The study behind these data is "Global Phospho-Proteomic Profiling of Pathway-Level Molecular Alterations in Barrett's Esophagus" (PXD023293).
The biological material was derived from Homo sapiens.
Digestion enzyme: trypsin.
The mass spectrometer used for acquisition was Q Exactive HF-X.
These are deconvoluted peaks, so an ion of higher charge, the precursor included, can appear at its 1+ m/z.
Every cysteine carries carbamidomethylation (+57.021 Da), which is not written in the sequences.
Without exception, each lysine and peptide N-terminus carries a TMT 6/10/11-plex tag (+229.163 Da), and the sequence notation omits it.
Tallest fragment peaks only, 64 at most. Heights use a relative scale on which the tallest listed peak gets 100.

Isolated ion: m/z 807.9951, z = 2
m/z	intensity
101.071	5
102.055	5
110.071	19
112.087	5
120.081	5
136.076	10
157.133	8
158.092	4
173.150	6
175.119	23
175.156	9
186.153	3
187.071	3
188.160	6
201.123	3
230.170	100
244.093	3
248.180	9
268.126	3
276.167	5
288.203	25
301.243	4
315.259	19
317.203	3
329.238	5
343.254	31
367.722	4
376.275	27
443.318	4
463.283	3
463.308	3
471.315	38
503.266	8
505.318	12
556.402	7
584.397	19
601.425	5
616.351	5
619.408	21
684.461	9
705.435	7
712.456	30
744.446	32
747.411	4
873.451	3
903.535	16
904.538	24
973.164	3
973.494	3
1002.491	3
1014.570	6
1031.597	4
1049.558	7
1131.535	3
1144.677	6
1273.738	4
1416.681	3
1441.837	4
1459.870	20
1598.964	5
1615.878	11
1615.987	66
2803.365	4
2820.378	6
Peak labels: y1 376.28, y2 505.32, y4 705.44, y6 903.54, y7 1031.60, y8 1144.68, b1 343.25, b2 471.32, b3 584.40, b4 712.46, y7-NH3 1014.57, a1 315.26, a2 443.32, a3 556.40, a4 684.46, immonium Q 101.07, immonium E 102.06, tag ion 230.17
Putative IDs:
* IQLQPTSIEK	0.99
Modified residues: only the fixed ones
Calculated mass: 1613.9758 Da
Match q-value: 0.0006
Protein match: Mannose-1-phosphate guanylyltransferase catalytic subunit beta (GMPPB, Q9Y5P6)
Neutral mass: 1613.976 Da
Order not shown by the fragments: P5-T6, S7-I8